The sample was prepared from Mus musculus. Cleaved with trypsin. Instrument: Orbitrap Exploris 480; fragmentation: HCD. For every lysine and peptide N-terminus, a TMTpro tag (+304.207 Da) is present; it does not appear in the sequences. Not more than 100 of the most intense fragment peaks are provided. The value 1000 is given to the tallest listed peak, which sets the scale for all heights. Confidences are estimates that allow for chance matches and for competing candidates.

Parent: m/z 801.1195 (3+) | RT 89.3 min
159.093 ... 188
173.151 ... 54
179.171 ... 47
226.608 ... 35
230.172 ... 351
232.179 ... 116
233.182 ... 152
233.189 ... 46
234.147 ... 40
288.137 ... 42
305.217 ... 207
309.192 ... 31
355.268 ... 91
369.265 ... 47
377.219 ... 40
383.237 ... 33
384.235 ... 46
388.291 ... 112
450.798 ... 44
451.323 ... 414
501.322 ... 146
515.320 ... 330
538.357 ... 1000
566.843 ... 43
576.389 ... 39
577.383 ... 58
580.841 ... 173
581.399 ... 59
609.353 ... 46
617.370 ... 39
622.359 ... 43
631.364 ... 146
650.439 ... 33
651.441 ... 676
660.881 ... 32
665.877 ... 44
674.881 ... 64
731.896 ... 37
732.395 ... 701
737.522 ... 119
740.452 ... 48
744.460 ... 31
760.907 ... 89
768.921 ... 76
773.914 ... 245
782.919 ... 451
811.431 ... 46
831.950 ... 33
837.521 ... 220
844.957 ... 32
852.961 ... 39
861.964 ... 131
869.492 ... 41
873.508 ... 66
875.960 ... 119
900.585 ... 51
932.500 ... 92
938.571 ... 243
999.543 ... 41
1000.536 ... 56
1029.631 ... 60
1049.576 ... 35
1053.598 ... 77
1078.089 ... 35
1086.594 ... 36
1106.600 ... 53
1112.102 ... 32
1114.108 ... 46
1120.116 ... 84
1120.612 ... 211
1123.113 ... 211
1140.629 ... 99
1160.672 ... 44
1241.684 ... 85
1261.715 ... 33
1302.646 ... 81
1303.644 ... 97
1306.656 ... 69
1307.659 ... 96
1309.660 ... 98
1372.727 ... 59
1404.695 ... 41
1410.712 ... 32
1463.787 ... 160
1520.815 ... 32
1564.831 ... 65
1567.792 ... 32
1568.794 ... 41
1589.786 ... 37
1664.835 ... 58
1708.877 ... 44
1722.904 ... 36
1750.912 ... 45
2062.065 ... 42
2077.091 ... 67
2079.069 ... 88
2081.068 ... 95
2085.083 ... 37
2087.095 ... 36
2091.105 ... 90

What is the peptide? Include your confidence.
  KYEMTSDTWLSK 99%

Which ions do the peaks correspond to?
159.09 (imm(W)) | 288.14 (internal TW) | 305.22 (intact tag) | 369.27 (b1^2+) | 450.80 (b2^2+) | 451.32 (y1) | 515.32 (b3^2+) | 538.36 (y2) | 580.84 (b4^2+) | 622.36 (b5-H2O^2+) | 631.36 (b5^2+) | 651.44 (y3) | 665.88 (b6-H2O^2+) | 674.88 (b6^2+) | 732.40 (b7^2+) | 737.52 (b1) | 773.91 (b8-H2O^2+) | 782.92 (b8^2+) | 837.52 (y4) | 875.96 (b9^2+) | 900.59 (b2) | 932.50 (b10^2+) | 938.57 (y5) | 1029.63 (b3) | 1053.60 (y6) | 1140.63 (y7) | 1160.67 (b4) | 1241.68 (y8) | 1261.72 (b5) | 1372.73 (y9) | 1463.79 (b7) | 1564.83 (b8) | 1664.84 (y11) | 1750.91 (b9)

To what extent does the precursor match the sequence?
The calculated m/z is 801.1133, so the error is +7.7 ppm.

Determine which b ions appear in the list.
b1, b2, b3, b4, b5, b6, b7, b8, b9 and b10.

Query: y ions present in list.
y1, y2, y3, y4, y5, y6, y7, y8, y9 and y11.

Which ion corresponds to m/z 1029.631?
m/z 1029.631 is identified as b3, representing the first 3 residues (KYE), charge 1+.